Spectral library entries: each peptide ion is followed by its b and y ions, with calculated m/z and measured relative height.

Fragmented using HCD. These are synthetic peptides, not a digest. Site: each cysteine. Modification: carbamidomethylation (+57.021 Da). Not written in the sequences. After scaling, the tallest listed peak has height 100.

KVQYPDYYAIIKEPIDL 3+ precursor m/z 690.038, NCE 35
132.102(75) y1
228.171(7) b2
247.129(100) y2
356.229(16) b3
457.266(68) y4
519.293(36) b4
564.772(9) b9(2+)
586.308(14) y5
714.403(52) y6
731.372(68) b6
806.424(20) b13(2+)
827.487(50) y7
854.951(9) b14(2+)
894.436(95) b7
940.571(16) y8
1011.608(14) y9
1057.499(27) b8
1128.536(45) b9
1241.620(23) b10
1354.704(14) b11

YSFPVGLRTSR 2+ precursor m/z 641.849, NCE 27
175.119(47) y1
251.103(28) b2
262.151(7) y2
345.206(5) y6(2+)
363.199(13) y3
398.171(5) b3
443.267(100) y8(2+)
495.224(5) b4
516.801(63) y9(2+)
560.317(28) y10(2+)
594.292(3) b5
689.405(10) y6
788.474(3) y7
885.526(30) y8
920.499(5) b8
1021.547(3) b9
1108.579(20) b10

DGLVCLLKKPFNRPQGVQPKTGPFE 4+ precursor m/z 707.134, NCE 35
148.060(35) y1
173.056(26) b2
286.140(100) b3
295.129(12) y2
385.208(12) b4
388.203(9) y7(2+)
392.182(30) y3
449.203(19) y4
514.302(1) b9(2+)
545.239(4) b5
550.251(13) y5
589.663(2) b15(3+)
600.313(7) y16(3+)
636.363(4) b11(2+)
643.011(6) y17(3+)
658.323(5) b6
684.379(5) b18(3+)
685.709(3) y18(3+)
716.730(1) b19(3+)
720.883(2) y13(2+)
723.404(6) y19(3+)
759.428(3) b20(3+)
761.099(11) y20(3+)
771.435(4) b13(2+)
775.398(33) y7
777.905(6) y14(2+)
793.111(1) b21(3+)
812.118(2) b22(3+)
814.442(56) y21(3+)
819.961(3) b14(2+)
847.465(47) y22(3+)
851.439(10) y15(2+)
883.990(8) b15(2+)
885.160(6) y23(3+)
899.502(2) b8
899.965(71) y16(2+)
903.457(2) y8
904.167(2) y24(3+)
912.501(2) b16(2+)
962.035(3) b17(2+)
964.013(23) y17(2+)
1026.065(7) b18(2+)
1027.597(4) b9
1028.060(14) y18(2+)
1084.602(8) y19(2+)
1141.144(2) y20(2+)

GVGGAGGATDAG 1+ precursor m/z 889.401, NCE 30
342.177(63) b5
363.151(60) y4
399.199(42) b6
456.220(60) b7
527.257(100) b8
548.231(51) y7
628.305(81) b9
676.290(91) y9
743.332(76) b10
814.369(34) b11

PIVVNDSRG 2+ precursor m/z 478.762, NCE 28
211.144(57) b2
310.213(24) b3
319.172(20) y3
409.281(5) b4
434.199(3) y4
441.246(1) b8(2+)
548.242(22) y5
638.351(4) b6
647.311(45) y6
746.379(100) y7
859.463(15) y8

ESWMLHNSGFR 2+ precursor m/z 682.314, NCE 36
175.119(18) y1
217.082(3) b2
359.175(28) y6(2+)
379.209(4) y3
403.161(23) b3
415.717(8) y7(2+)
466.241(22) y4
481.237(8) y8(2+)
574.277(4) y9(2+)
580.284(60) y5
717.343(100) y6
830.427(73) y7
961.467(51) y8
1147.547(8) y9

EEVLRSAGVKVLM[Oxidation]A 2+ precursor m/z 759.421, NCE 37
237.090(60) y2
259.092(31) b2
350.174(22) y3
358.161(13) b3
449.243(2) y4
471.245(2) b4
535.304(4) b10(2+)
577.338(8) y5
584.838(59) b11(2+)
627.346(14) b5
641.380(21) b12(2+)
714.378(4) b6
785.415(8) b7
842.437(27) b8
941.505(100) b9
1069.600(69) b10
1168.668(18) b11
1281.753(7) b12

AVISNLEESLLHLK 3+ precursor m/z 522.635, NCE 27
147.113(3) y1
171.113(31) b2
260.197(5) y2
284.197(3) b3
397.256(8) y3
485.272(1) b5
510.340(6) y4
541.316(4) y9(2+)
598.338(15) y10(2+)
623.424(3) y5
641.854(49) y11(2+)
698.396(100) y12(2+)
710.456(9) y6
747.930(3) y13(2+)
839.499(12) y7
968.541(13) y8
1081.625(4) y9
1195.668(2) y10
1282.700(2) y11

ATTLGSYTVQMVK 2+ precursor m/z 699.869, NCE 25
147.113(9) y1
173.092(6) b2
246.181(4) y2
274.140(9) b3
377.222(7) y3
387.224(6) b4
444.245(4) b5
505.280(8) y4
531.277(2) b6
563.302(5) y10(2+)
604.349(6) y5
613.826(11) y11(2+)
664.350(1) y12(2+)
705.396(14) y6
868.460(19) y7
955.492(25) y8
1012.513(100) y9
1022.515(1) b10
1125.597(20) y10
1226.645(11) y11

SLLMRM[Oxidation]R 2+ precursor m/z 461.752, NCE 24
175.119(65) y1
201.123(100) b2
305.152(5) y4(2+)
314.207(35) b3
322.154(12) y2
361.694(25) y5(2+)
418.236(7) y6(2+)
478.255(9) y3
601.349(18) b5
609.296(14) y4
722.380(11) y5
748.384(26) b6